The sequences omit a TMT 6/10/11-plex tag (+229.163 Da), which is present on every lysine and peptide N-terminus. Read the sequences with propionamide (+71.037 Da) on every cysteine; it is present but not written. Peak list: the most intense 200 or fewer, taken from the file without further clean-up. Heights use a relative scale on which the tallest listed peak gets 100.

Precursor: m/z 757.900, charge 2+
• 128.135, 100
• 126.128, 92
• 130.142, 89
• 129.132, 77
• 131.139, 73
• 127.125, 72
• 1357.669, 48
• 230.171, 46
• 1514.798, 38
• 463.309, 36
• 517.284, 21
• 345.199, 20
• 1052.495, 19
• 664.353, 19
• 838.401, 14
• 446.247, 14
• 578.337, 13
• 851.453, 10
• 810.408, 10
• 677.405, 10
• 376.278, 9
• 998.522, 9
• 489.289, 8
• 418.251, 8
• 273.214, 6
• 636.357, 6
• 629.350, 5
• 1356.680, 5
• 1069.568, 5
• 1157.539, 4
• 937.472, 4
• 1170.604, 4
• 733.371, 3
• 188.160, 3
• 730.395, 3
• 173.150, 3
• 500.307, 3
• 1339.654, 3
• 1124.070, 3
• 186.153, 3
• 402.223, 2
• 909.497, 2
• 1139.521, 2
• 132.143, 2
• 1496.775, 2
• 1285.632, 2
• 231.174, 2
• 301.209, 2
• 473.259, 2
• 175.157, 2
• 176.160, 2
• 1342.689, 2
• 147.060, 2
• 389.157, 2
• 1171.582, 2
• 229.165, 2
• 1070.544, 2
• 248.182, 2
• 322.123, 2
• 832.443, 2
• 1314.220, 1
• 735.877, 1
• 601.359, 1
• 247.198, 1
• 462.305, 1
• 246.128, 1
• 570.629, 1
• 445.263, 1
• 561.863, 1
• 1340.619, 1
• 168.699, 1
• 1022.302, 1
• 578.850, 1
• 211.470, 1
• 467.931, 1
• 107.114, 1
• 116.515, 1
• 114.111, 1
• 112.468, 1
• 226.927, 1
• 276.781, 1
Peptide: DTAFCVDSK
Assignment confidence: 99%
Runners-up: none close
Modifications: only the fixed ones | Theoretical neutral mass: 1513.7852 Da | Share of listed intensity explained: 85% | Protein's organism: Mus musculus | Neutral mass: 1513.785 Da
Assigned peaks: 128.135 reporter, 126.128 reporter, 130.142 reporter, 129.132 reporter, 131.139 reporter, 127.125 reporter, 230.171 tag ion, 1514.798 p, 463.309 y_2, 517.284 b_3, 345.199 b_1, 1052.495 b_7, 664.353 b_4, 838.401 b_5, 446.247 b_2, 578.337 y_3, 851.453 y_5, 810.408 a_5, 677.405 y_4, 376.278 y_1, 998.522 y_6, 489.289 a_3, 418.251 a_2, 636.357 a_4, 1069.568 y_7, 937.472 b_6, 1170.604 y_8, 1139.521 b_8, 132.143 reporter isotope, 231.174 tag ion isotope, 322.123 int FC

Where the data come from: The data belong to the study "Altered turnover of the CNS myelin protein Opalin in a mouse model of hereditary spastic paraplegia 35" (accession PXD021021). The sample is from Mus musculus. The sample: material: brain myelin; mixed conditions: wild type and FA2H knockout at 6, 13 and 17 months. The protease here was trypsin. Analysis was carried out on LTQ Orbitrap Velos. Fragment m/z values are singly charged equivalents where a charge could be assigned, and as recorded otherwise.